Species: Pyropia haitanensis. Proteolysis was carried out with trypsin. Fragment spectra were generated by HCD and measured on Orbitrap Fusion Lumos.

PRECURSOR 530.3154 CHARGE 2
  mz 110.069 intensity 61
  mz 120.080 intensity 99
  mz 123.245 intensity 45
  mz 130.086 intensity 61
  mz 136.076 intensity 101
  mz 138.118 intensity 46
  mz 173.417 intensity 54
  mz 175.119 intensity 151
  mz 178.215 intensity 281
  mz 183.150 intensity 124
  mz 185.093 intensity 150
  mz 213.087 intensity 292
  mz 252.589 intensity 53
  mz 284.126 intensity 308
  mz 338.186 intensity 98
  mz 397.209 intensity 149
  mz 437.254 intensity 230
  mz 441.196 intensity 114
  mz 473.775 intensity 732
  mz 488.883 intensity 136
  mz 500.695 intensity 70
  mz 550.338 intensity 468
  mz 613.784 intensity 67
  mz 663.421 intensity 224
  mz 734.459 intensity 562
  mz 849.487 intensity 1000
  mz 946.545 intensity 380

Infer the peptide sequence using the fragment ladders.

Charge 2+ and m/z 530.3154 put the neutral mass of the precursor at 1058.616 Da.

y ladder, starting at 19.018 for water plus a proton, read from the C-terminus:
y1 175.119: +156.101 = R
y2 338.186: +163.067 = Y
y3 437.254: +99.068 = V
y4 550.338: +113.084 = L/I
y5 663.421: +113.083 = L/I
y6 734.459: +71.038 = A
y7 849.487: +115.028 = D
y8 946.545: +97.058 = P
Interval from the last y ion to the full peptide (MH+): 113.08 = L/I

LPDALLVYR, calculated mass 1058.612 Da, is the peptide that was matched. Caveat: nothing in these steps tells L from I.

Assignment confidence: 0.99
Ions assigned:
mz,ion
136.076,immonium Y
175.119,y1
183.150,a2
185.093,int. PD-CO
213.087,int. PD
284.126,int. PDA
338.186,y2
397.209,b4
437.254,y3
473.775,y8++
550.338,y4
663.421,y5
734.459,y6
849.487,y7
946.545,y8